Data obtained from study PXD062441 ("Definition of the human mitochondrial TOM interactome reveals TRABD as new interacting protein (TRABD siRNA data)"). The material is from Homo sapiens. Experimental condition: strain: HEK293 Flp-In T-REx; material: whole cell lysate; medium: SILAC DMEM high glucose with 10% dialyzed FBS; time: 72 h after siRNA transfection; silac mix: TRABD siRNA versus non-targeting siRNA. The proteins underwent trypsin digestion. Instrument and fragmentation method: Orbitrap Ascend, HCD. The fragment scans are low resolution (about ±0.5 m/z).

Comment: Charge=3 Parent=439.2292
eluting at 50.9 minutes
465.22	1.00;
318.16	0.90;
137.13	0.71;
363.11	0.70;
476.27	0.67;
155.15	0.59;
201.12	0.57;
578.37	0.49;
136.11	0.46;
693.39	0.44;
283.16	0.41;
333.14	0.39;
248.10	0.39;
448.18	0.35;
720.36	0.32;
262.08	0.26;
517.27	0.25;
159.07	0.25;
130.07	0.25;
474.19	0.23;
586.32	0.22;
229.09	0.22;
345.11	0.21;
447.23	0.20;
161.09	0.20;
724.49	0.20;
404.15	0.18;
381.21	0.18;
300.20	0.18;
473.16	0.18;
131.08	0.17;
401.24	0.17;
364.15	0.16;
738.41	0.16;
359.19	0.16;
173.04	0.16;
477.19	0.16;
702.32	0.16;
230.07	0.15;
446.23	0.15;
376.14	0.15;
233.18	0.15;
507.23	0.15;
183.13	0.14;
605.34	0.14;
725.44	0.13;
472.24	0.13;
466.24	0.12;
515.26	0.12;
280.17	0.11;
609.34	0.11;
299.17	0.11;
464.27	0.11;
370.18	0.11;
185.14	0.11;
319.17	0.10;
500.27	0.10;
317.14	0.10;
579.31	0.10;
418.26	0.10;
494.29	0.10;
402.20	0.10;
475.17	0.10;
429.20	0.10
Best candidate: EK[+8.0142]DLEDLFYK[+8.0142]
How sure: high, 99%
Formula: C48[13C]12H90N8[15N]4O20
Monoisotopic mass: 1314.6678 Da
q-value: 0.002
Protein match: Serine/arginine-rich splicing factor 9 (SRSF9, Q13242)
Species: Homo sapiens
Assignments:
ion	m/z
y1	155.15
y2	318.16
y3	465.22
y4	578.37
y5	693.39
b3	381.21
b4	494.29
b6	738.41
y1-H2O	137.13
y2-H2O	300.20
y3-H2O	447.23
b4-H2O	476.27
b5-H2O	605.34
immonium Y	136.11
y3 13C	466.24
b4-H2O 13C	477.19
y4 13C	579.31